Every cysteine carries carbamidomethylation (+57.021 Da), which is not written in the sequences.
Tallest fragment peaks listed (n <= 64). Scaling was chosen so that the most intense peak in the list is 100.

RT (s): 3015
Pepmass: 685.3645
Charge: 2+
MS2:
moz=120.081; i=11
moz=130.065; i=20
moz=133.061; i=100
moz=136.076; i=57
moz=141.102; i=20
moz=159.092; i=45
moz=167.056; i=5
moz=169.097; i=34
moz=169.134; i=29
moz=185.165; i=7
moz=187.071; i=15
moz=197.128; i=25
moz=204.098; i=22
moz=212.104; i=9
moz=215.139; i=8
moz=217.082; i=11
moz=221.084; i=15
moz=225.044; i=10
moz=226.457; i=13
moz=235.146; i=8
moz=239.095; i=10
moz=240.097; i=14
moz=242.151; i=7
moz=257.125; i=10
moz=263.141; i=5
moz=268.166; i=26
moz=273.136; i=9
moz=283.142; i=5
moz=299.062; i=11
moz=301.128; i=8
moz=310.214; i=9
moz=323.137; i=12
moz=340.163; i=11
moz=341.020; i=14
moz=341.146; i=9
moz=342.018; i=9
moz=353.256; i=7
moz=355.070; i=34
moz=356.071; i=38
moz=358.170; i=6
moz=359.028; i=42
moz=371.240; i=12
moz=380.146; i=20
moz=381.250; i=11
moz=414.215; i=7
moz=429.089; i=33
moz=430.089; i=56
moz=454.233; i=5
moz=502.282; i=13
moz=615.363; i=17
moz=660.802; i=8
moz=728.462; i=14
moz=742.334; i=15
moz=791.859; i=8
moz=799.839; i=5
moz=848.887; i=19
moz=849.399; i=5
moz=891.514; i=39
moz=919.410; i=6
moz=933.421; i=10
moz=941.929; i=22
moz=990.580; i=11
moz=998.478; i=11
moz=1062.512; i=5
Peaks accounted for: 371.240 y3, 502.282 y4, 615.363 y5, 891.514 y7, 990.580 y8, 217.082 b2, 380.146 b3, 136.076 imm(Y)
Peptide candidates: {"TDYVYLLMPVR": "99%"}
PTMs: none | Chemical formula: C64H100N14O17S | Monoisotopic mass: 1368.7112 Da | Precursor error: +2.4 ppm | Bond coverage: 6 of 10 | Precursor neutral mass: 1368.714 Da

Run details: Sample details: organism: Mycobacterium smegmatis; material: cell lysate immunoprecipitate; treatment: anti-FLAG pull-down; time: 12 h growth. The digestion used trypsin. Precursors were fragmented using HCD; instrument: orbitrap.